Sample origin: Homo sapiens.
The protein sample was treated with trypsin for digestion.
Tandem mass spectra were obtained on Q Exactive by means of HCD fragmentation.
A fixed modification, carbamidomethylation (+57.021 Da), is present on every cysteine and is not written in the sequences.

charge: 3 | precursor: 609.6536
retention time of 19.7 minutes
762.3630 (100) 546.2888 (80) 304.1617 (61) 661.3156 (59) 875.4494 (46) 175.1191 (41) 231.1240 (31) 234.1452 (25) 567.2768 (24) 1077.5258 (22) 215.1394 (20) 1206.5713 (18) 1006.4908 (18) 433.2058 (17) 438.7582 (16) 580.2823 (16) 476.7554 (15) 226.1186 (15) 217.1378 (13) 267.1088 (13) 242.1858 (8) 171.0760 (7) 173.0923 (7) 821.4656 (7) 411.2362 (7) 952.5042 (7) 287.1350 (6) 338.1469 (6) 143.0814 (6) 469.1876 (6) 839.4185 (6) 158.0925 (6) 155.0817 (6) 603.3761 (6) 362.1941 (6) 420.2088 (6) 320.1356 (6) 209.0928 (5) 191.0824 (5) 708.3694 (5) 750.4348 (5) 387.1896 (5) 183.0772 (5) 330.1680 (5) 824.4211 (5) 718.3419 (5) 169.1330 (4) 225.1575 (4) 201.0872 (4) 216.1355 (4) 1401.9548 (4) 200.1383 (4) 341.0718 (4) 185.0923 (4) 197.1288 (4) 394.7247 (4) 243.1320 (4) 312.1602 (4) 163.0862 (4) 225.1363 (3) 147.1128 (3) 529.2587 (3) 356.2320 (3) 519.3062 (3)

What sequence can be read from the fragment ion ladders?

The neutral mass is 1825.939 Da for the 3+ precursor at m/z 609.6536.

The y ions, taken from the C-terminus, build up from water plus a proton (19.018):
y1 175.1191: +156.1013 = R
y2 304.1617: +129.0426 = E
y3 433.2058: +129.0441 = E
y4 546.2888: +113.0830 = L/I
y5 661.3156: +115.0268 = D
y6 762.3630: +101.0474 = T
y7 875.4494: +113.0864 = L/I
y8 1006.4908: +131.0414 = M
y9 1077.5258: +71.0350 = A
y10 1206.5713: +129.0455 = E
Step from the final y ion to the whole peptide (MH+): 620.37 = residues left unassigned

b series read N-terminus first; origin at a proton (1.007):
b2 242.1858: +241.1785 = perhaps K + L/I (order unknown)
b3 356.2320: +114.0462 = N
b? 750.4348: +394.2028 = residues left unassigned
b? 821.4656: +71.0308 = A
b? 952.5042: +131.0386 = M

The complement of y 1206.5713 lies 265.15 from b 356.2320: perhaps H + K (order unknown)

Putting the steps together: [241.1785 Da]N[265.15 Da]EAMLTDLEER. This is not a full sequence. Mass does not tell L from I, so L stands for either.

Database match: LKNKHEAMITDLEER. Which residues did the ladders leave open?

- LK: calculated 241.179, observed 241.1785
- KH: calculated 265.154, observed 265.15
Its calculated mass is 1825.936 Da, and the precursor gives 1825.939.

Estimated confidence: 99%
Peak assignments: 158.09 (y1-NH3) | 173.09 (internal EA-CO) | 175.12 (y1) | 183.08 (internal EA-H2O) | 197.13 (internal IT-H2O) | 201.09 (internal EA) | 215.14 (internal IT) | 225.16 (b2-NH3) | 242.19 (b2) | 243.13 (internal LE) | 267.11 (internal HE) | 287.14 (y2-NH3) | 304.16 (y2) | 320.14 (internal HEA-H2O) | 330.17 (internal ITD) | 338.15 (internal HEA) | 356.23 (b3) | 411.24 (b7^2) | 433.21 (y3) | 469.19 (internal HEAM) | 476.76 (b8^2) | 529.26 (y4-NH3) | 546.29 (y4) | 603.38 (b5-H2O) | 661.32 (y5) | 750.43 (b6) | 762.36 (y6) | 821.47 (b7) | 875.45 (y7) | 952.50 (b8) | 1006.49 (y8) | 1077.53 (y9) | 1206.57 (y10)